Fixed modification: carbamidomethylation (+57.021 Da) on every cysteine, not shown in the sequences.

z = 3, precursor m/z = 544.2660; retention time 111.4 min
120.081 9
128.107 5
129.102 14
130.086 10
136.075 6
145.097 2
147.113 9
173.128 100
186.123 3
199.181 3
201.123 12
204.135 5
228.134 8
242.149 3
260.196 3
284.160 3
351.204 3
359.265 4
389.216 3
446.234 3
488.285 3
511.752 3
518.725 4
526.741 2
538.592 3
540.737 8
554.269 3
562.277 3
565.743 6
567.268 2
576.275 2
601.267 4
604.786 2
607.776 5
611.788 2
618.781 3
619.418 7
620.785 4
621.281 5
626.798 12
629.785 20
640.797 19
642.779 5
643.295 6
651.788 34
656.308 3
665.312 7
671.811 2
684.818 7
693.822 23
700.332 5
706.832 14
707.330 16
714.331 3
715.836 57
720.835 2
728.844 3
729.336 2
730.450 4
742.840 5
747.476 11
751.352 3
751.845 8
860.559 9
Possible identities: {"SITAPLLANMTEFGK, carrying a calcium ion in place of two protons (+37.947 Da) at an undetermined site": "40%"}
Precursor neutral mass: 1629.776 Da
Peak annotations:
120.081 9 imm F
128.107 5 ?
129.102 14 y_1-H2O+
130.086 10 y_1-NH3+
136.075 6 ?
145.097 2 ?
147.113 9 y_1+
173.128 100 a_2+
186.123 3 y_2-H2O+
199.181 3 ?
201.123 12 b_2+
204.135 5 y_2+
228.134 8 ?
242.149 3 ?
260.196 3 ?
284.160 3 b_3-H2O+
351.204 3 y_3+
359.265 4 ?
389.216 3 ?
446.234 3 ?
488.285 3 ?
511.752 3 ?
518.725 4 ?
526.741 2 ?
538.592 3 parent-NH3+++
540.737 8 ?
554.269 3 ?
562.277 3 ?
565.743 6 ?
567.268 2 ?
576.275 2 ?
601.267 4 ?
604.786 2 ?
607.776 5 ?
611.788 2 ?
618.781 3 ?
619.418 7 ?
620.785 4 y_11-H2O++
621.281 5 y_11-NH3++
626.798 12 ?
629.785 20 ?
640.797 19 ?
642.779 5 ?
643.295 6 ?
651.788 34 ?
656.308 3 y_12-H2O++
665.312 7 y_12++
671.811 2 ?
684.818 7 ?
693.822 23 ?
700.332 5 ?
706.832 14 y_13-H2O++
707.330 16 y_13-H2O++ isotope
714.331 3 ?
715.836 57 y_13++
720.835 2 ?
728.844 3 ?
729.336 2 ?
730.450 4 ?
742.840 5 ?
747.476 11 ?
751.352 3 ?
751.845 8 ?
860.559 9 ?

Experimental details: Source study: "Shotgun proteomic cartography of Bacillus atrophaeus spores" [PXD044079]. organism=Bacillus atrophaeus ATCC 9372. The proteins were cleaved with trypsin. Instrument for these spectra: Q Exactive HF.